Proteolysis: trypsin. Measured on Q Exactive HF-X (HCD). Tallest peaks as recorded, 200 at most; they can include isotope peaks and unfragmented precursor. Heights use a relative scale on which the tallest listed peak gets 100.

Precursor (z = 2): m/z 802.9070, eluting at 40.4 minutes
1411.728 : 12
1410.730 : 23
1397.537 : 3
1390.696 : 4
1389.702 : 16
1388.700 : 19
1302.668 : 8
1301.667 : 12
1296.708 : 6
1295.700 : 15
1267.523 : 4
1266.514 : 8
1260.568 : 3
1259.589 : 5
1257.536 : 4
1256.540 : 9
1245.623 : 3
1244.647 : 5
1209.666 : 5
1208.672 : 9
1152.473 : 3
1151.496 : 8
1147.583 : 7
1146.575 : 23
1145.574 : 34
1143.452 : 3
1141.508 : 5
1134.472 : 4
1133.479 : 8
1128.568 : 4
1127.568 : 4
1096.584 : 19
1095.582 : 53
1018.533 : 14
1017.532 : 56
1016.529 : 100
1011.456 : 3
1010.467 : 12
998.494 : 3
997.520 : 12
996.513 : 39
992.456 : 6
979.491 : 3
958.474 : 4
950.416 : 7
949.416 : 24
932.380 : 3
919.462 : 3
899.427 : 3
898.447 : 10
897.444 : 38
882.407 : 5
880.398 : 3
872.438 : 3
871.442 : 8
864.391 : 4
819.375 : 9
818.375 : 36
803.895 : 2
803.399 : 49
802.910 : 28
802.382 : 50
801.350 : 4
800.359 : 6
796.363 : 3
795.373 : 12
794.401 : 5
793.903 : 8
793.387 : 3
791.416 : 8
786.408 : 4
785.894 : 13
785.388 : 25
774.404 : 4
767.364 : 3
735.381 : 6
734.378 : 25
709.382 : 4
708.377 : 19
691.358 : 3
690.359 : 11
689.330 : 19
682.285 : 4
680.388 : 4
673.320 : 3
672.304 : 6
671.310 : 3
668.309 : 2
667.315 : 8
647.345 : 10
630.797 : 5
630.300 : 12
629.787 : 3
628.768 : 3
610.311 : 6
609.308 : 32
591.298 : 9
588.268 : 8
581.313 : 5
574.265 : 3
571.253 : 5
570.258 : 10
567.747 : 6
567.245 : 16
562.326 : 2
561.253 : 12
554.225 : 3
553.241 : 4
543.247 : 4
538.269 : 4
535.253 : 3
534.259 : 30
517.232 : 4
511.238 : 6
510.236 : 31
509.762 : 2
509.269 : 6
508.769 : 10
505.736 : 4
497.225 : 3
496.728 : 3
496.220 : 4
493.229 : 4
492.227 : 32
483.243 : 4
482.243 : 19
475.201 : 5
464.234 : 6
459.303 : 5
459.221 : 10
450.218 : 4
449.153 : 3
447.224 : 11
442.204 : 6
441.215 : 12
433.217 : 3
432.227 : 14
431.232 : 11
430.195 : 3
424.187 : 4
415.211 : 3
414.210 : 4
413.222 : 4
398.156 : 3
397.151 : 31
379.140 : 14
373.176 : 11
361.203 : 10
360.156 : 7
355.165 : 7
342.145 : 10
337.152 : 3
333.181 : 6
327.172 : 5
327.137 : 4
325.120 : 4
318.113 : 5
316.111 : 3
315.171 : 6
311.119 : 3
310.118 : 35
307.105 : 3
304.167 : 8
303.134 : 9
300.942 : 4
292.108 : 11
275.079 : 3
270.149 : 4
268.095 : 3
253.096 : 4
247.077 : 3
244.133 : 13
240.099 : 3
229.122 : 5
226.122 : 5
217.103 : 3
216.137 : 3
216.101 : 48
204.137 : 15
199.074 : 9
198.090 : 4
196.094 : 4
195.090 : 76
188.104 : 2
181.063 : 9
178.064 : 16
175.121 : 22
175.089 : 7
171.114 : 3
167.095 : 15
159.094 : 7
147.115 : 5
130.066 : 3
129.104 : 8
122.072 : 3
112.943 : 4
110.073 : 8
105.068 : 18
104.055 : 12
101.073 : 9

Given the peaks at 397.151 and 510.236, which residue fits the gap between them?
The gap is 113.085, which matches leucine or isoleucine (L/I), residue mass 113.084.

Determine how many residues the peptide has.
15 residues.

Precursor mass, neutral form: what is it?
Result 1603.799 Da; calc: (m/z − 1.00728) × 2.

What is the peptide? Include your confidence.
GHDSIVVYSISNEGK
Posterior probability: 99%

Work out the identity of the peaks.
110.073 = immonium H | 129.104 = y1-H2O | 147.115 = y1 | 167.095 = a2 | 195.090 = b2 | 196.094 = b2 iso1 | 204.137 = y2 | 253.096 = internal HD | 292.108 = b3-H2O | 310.118 = b3 | 311.119 = b3 iso1 | 315.171 = y3-H2O | 333.181 = y3 | 379.140 = b4-H2O | 397.151 = b4 | 398.156 = b4 iso1 | 430.195 = y4-NH3 | 447.224 = y4 | 482.243 = a5 | 483.243 = a5 iso1 | 492.227 = b5-H2O | 493.229 = b5-H2O iso1 | 510.236 = b5 | 511.238 = b5 iso1 | 517.232 = y5-NH3 | 534.259 = y5 | 581.313 = a6 | 591.298 = b6-H2O | 609.308 = b6 | 610.311 = b6 iso1 | 647.345 = y6 | 708.377 = b7 | 709.382 = b7 iso1 | 734.378 = y7 | 735.381 = y7 iso1 | 774.404 = y14²⁺ | 793.903 = precursor-H2O²⁺ | 794.401 = precursor-H2O²⁺ iso1 | 802.910 = precursor²⁺ | 871.442 = b8 | 872.438 = b8 iso1 | 897.444 = y8 | 898.447 = y8 iso1 | 958.474 = b9 | 979.491 = y9-NH3 | 996.513 = y9 | 997.520 = y9 iso1 | 1095.582 = y10 | 1096.584 = y10 iso1 | 1208.672 = y11 | 1209.666 = y11 iso1 | 1295.700 = y12 | 1296.708 = y12 iso1 | 1410.730 = y13 | 1411.728 = y13 iso1
Likely co-fragmented peptide: IGETHEGASQMDWM[+15.9949]EQEQER (3+), giving 171.114 = b2 | 175.121 = y1 | 304.167 = y2 | 432.227 = y3 | 538.269 = b5 | 667.315 = b6 | 689.330 = y5 | 795.373 = b8 | 818.375 = y6 | 882.407 = b9 | 1010.467 = b10 | 1141.508 = b11 | 1151.496 = y8 | 1256.540 = b12 | 1266.514 = y9